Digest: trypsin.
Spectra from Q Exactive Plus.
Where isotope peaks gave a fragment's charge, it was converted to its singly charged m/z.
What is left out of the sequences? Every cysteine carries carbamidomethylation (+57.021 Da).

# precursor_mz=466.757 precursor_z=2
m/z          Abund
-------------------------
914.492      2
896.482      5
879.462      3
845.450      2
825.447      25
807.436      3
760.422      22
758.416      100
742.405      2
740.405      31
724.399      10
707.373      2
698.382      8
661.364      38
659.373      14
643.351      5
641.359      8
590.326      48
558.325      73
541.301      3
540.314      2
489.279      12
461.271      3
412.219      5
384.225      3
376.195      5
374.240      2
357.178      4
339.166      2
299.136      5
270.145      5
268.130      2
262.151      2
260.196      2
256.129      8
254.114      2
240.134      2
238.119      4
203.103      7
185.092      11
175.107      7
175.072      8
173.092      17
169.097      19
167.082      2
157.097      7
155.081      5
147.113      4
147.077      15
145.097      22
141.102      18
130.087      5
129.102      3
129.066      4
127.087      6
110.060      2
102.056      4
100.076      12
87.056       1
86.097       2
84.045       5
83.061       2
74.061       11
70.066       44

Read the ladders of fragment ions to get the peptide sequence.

Since the precursor at m/z 466.757 has charge 2+, its neutral mass is 931.499 Da.

y series, C-terminal residue first, counted from water plus a proton (19.018):
y1 147.113: +128.095 = K
y2 260.196: +113.083 = L/I
y3 374.240: +114.044 = N
y4 461.271: +87.031 = S
y5 558.325: +97.054 = P
y6 659.373: +101.048 = T
y7 760.422: +101.049 = T
How far from the last y ion to MH+? 172.08 = a gap that could be A + T

Putting the steps together: <172.08>TTPSNLK. This is not a full sequence. Each L may be isoleucine.

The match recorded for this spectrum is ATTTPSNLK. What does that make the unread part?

- AT: calculated 172.085, observed 172.08
Its calculated mass is 931.497 Da, and the precursor gives 931.499.

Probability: 99%
Annotation:
70.066  imm. P
74.061  imm. T
86.097  imm. L/I
87.056  imm. N
129.102  y1-H2O
130.087  y1-NH3
145.097  a2
147.113  y1
155.081  b2-H2O
173.092  b2
256.129  b3-H2O
260.196  y2
299.136  int(PSN)
357.178  b4-H2O
374.240  y3
412.219  int(PSNL)
461.271  y4
540.314  y5-H2O
541.301  y5-NH3
558.325  y5
641.359  y6-H2O
659.373  y6
742.405  y7-H2O
760.422  y7